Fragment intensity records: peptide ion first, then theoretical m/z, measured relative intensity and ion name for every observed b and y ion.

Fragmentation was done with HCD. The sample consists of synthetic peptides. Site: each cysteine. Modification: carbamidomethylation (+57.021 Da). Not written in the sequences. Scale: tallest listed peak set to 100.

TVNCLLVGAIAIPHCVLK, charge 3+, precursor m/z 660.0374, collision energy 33
```
mz[147.113]=18.8 <y1>
mz[201.123]=20.6 <b2>
mz[260.197]=9.4 <y2>
mz[315.166]=8.4 <b3>
mz[377.207]=7.7 <y6++>
mz[519.296]=10.6 <y4>
mz[589.839]=5.7 <y11++>
mz[656.355]=7.6 <y5>
mz[753.408]=100.0 <y6>
mz[866.492]=13.5 <y7>
mz[937.529]=29.8 <y8>
mz[1050.613]=10.1 <y9>
mz[1121.650]=3.9 <y10>
mz[1178.671]=30.6 <y11>
mz[1277.740]=10.4 <y12>
mz[1390.824]=8.1 <y13>
```

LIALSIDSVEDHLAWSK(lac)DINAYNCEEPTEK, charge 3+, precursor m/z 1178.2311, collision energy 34
```
mz[147.113]=6.7 <y1>
mz[227.175]=96.9 <b2>
mz[276.155]=9.3 <y2>
mz[298.213]=69.2 <b3>
mz[474.256]=100.0 <y4>
mz[603.298]=16.4 <y5>
```

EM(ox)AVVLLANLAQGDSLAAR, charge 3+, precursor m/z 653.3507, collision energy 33
```
mz[175.119]=84.1 <y1>
mz[246.156]=6.1 <y2>
mz[277.085]=7.0 <b2>
mz[317.193]=17.3 <y3>
mz[348.122]=7.2 <b3>
mz[447.191]=12.3 <b4>
mz[517.309]=39.2 <y5>
mz[546.259]=14.6 <b5>
mz[632.336]=24.4 <y6>
mz[659.343]=43.8 <b6>
mz[689.358]=81.6 <y7>
mz[772.427]=23.5 <b7>
mz[817.416]=100.0 <y8>
mz[843.464]=21.6 <b8>
mz[888.453]=96.9 <y9>
mz[1001.537]=12.2 <y10>
mz[1115.580]=12.7 <y11>
mz[1186.617]=5.5 <y12>
```

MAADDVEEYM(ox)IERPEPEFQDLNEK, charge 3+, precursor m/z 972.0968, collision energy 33
```
mz[147.113]=24.6 <y1>
mz[203.085]=100.0 <b2>
mz[274.122]=33.2 <b3>
mz[389.149]=16.7 <b4>
mz[390.198]=33.2 <y3>
mz[503.282]=22.2 <y4>
mz[504.176]=17.3 <b5>
mz[751.368]=17.2 <y12++>
mz[893.436]=16.4 <y7>
mz[1119.532]=18.8 <y9>
mz[1156.523]=32.4 <y18++>
mz[1356.603]=25.7 <y22++>
```

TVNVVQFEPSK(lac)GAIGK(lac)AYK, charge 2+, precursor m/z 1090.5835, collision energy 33
```
mz[147.113]=9.5 <y1>
mz[201.123]=24.7 <b2>
mz[310.176]=7.2 <y2>
mz[315.166]=76.3 <b3>
mz[381.213]=13.4 <y3>
mz[414.235]=45.2 <b4>
mz[513.303]=7.5 <b5>
mz[540.308]=3.9 <y9++>
mz[581.329]=7.1 <y4>
mz[638.351]=38.2 <y5>
mz[751.435]=18.4 <y6>
mz[822.472]=6.5 <y7>
mz[879.493]=23.9 <y8>
mz[917.473]=10.2 <b8>
mz[1079.609]=9.2 <y9>
mz[1166.642]=7.2 <y10>
mz[1263.694]=100.0 <y11>
mz[1392.737]=21.7 <y12>
mz[1539.805]=24.4 <y13>
mz[1667.864]=9.9 <y14>
mz[1766.932]=10.2 <y15>
```

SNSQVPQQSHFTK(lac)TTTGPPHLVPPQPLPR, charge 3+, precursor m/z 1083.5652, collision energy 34
```
mz[175.119]=9.1 <y1>
mz[202.082]=18.1 <b2>
mz[417.173]=15.5 <b4>
mz[516.241]=6.9 <b5>
mz[674.398]=8.7 <y12++>
mz[804.473]=100.0 <y7>
mz[903.541]=23.8 <y8>
mz[1016.625]=7.2 <y9>
mz[1250.737]=8.6 <y11>
mz[1347.790]=12.7 <y12>
mz[1367.227]=29.2 <y24++>
mz[1606.906]=5.6 <y15>
mz[1707.954]=5.9 <y16>
```

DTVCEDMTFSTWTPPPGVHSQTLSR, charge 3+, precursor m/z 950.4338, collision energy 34
```
mz[175.119]=34.5 <y1>
mz[217.082]=14.9 <b2>
mz[262.151]=3.8 <y2>
mz[316.150]=6.4 <b3>
mz[464.254]=3.6 <y8++>
mz[476.283]=7.0 <y4>
mz[492.765]=4.2 <y9++>
mz[541.291]=30.9 <y10++>
mz[589.817]=84.8 <y11++>
mz[638.344]=52.1 <y12++>
mz[688.868]=4.4 <y13++>
mz[691.373]=10.0 <y6>
mz[720.250]=4.5 <b6>
mz[828.432]=17.6 <y7>
mz[984.522]=5.1 <y9>
mz[1081.575]=49.6 <y10>
mz[1178.628]=43.5 <y11>
mz[1275.680]=100.0 <y12>
mz[1376.728]=14.1 <y13>
mz[1562.807]=6.0 <y14>
```

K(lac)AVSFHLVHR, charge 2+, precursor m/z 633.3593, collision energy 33
```
mz[175.119]=59.3 <y1>
mz[272.160]=51.0 <b2>
mz[312.178]=30.2 <y2>
mz[331.198]=6.8 <y5++>
mz[371.229]=43.8 <b3>
mz[404.732]=3.4 <y6++>
mz[411.246]=31.2 <y3>
mz[448.248]=17.4 <y7++>
mz[458.261]=5.6 <b4>
mz[497.783]=19.9 <y8++>
mz[524.330]=27.0 <y4>
mz[533.301]=13.5 <y9++>
mz[661.389]=49.1 <y5>
mz[742.388]=10.2 <b6>
mz[808.458]=34.7 <y6>
mz[855.472]=12.9 <b7>
mz[895.490]=100.0 <y7>
mz[954.541]=11.4 <b8>
mz[994.558]=74.7 <y8>
mz[1065.595]=28.9 <y9>
```